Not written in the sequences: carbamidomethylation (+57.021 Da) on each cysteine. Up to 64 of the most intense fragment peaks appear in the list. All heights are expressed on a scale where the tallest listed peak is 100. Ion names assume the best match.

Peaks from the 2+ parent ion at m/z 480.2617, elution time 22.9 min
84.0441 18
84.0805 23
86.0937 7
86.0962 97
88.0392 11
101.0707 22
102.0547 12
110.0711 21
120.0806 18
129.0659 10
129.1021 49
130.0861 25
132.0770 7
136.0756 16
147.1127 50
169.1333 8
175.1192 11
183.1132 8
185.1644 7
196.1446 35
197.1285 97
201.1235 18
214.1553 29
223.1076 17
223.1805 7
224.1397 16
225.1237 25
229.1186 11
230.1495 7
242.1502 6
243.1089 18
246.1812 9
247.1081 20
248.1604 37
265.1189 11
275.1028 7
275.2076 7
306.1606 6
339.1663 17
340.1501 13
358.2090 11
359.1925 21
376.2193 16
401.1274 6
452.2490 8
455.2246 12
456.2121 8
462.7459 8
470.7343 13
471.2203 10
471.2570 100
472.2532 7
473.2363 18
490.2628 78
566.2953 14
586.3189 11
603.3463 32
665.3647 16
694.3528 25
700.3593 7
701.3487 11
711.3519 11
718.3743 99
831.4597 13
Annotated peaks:
| m/z | ion |
|---|---|
| 147.1127 | y1 |
| 248.1604 | y2 |
| 376.2193 | y3 |
| 490.2628 | y4 |
| 603.3463 | y5 |
| 718.3743 | y6 |
| 831.4597 | y7 |
| 242.1502 | b2 |
| 129.1021 | y1-H2O |
| 130.0861 | y1-NH3 |
| 230.1495 | y2-H2O |
| 358.2090 | y3-H2O |
| 359.1925 | y3-NH3 |
| 472.2532 | y4-H2O |
| 473.2363 | y4-NH3 |
| 586.3189 | y5-NH3 |
| 700.3593 | y6-H2O |
| 701.3487 | y6-NH3 |
| 224.1397 | b2-H2O |
| 225.1237 | b2-NH3 |
| 339.1663 | b3-H2O |
| 340.1501 | b3-NH3 |
| 452.2490 | b4-H2O |
| 566.2953 | b5-H2O |
| 694.3528 | b6-H2O |
| 101.0707 | a1 |
| 214.1553 | a2 |
| 471.2570 | prec-H2O^2 |
| 201.1235 | int LD-CO |
| 229.1186 | int LD |
| 243.1089 | int NQ |
| 471.2203 | int DLNQ |
| 84.0441 | imm(Q-NH3) |
| 84.0805 | imm(K-NH3) |
| 86.0962 | imm(L/I) |
| 88.0392 | imm(D) |
Hits:
  QLDLNQTK	99%
Modifications: none
Chemical formula: C40H70N12O15
Calculated mass: 958.5084 Da

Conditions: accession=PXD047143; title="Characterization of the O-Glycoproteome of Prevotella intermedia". Origin (species): Prevotella intermedia ATCC 25611 = DSM 20706. Sample conditions: strain: ATCC 25611. Enzyme used for proteolysis: trypsin. The peptides were measured on Orbitrap Fusion Lumos.